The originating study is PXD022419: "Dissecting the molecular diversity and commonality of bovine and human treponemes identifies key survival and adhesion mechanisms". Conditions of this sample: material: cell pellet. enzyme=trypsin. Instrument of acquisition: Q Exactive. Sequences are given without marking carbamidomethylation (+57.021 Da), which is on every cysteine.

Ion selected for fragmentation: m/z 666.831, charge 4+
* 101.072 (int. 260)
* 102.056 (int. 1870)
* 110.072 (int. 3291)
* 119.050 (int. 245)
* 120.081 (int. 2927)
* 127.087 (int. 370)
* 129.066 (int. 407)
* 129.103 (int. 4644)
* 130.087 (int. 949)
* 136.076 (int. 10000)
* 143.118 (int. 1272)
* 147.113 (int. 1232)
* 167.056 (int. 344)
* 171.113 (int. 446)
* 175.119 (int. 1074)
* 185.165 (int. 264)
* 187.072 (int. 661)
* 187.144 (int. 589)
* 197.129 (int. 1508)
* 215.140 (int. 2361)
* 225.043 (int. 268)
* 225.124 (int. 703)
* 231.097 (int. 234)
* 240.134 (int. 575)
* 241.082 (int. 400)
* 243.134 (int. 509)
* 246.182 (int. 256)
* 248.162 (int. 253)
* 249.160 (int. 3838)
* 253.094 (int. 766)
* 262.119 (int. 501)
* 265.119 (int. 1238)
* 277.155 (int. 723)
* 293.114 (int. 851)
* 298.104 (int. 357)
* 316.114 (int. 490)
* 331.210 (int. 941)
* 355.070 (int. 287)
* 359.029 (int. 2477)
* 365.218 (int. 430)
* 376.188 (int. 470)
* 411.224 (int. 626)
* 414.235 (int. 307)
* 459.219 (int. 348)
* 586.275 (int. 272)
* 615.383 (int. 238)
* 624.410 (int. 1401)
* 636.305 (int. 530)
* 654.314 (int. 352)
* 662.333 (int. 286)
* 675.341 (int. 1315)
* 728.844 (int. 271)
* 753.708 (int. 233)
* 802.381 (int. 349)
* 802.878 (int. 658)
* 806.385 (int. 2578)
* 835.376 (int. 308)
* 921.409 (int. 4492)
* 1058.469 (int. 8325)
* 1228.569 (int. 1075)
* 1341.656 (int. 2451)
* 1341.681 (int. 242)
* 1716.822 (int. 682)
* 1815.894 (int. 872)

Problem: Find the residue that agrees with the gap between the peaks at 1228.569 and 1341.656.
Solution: Gap 113.087: leucine or isoleucine (L/I), residue mass 113.084.

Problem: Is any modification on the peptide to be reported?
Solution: No modification to report.

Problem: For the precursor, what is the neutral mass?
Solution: The value is 2663.295 Da, the product of (m/z − 1.00728) and 4.

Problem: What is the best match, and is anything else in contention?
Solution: IYEEGEKVLFDLGIHDMSQEGVR (prob. 99%)

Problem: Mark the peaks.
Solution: {"101.07": "imm(Q)", "102.06": "imm(E)", "110.07": "imm(H)", "120.08": "imm(F)", "136.08": "imm(Y)", "143.12": "internal LG-CO", "171.11": "internal LG", "175.12": "y1", "187.07": "internal EG", "249.16": "a2", "253.09": "internal HD", "265.12": "internal YE-CO", "277.16": "b2", "293.11": "internal YE", "298.10": "internal EEG-H2O", "316.11": "internal EEG", "331.21": "y3", "376.19": "internal LFD", "414.24": "internal GEKV", "586.28": "y10 2+", "662.33": "b11 2+", "675.34": "y6", "728.84": "y13 2+", "753.71": "y20 3+", "802.38": "y14 2+", "802.88": "y14 2+ M+1", "806.39": "y7", "921.41": "y8", "1058.47": "y9", "1228.57": "y11", "1341.66": "y12", "1716.82": "y15", "1815.89": "y16"}

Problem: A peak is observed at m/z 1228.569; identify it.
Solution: m/z 1228.569 is labelled y11, which refers to the last 11 residues (GIHDMSQEGVR), charge 1+.

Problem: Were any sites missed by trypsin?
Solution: 1 missed, following K7.

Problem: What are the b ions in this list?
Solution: b2 and b11.

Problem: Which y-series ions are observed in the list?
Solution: y1, y3, y6, y7, y8, y9, y10, y11, y12, y13, y14, y15, y16 and y20.